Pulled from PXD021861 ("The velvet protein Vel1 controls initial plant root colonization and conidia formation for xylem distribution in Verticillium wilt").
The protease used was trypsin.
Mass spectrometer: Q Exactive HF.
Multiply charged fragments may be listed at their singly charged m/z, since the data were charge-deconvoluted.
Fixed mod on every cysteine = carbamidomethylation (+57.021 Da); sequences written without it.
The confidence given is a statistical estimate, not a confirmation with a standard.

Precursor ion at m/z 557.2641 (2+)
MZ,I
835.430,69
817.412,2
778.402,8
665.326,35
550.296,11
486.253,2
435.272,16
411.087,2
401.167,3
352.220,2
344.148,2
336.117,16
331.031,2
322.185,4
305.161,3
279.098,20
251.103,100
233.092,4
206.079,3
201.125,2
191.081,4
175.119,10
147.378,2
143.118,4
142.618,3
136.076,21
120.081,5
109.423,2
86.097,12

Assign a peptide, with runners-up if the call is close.
DYGLDDIFR [firm]

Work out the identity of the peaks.
251.103  a(2)
835.430  y(7)
665.326  y(5)
136.076  imm(Y)
279.098  b(2)
336.117  b(3)
435.272  y(3)
86.097  imm(L/I)
550.296  y(4)
175.119  y(1)
778.402  y(6)
120.081  imm(F)
322.185  y(2)
305.161  y(2)-NH3
401.167  int GLDD
817.412  y(7)-H2O

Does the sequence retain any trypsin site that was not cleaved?
No.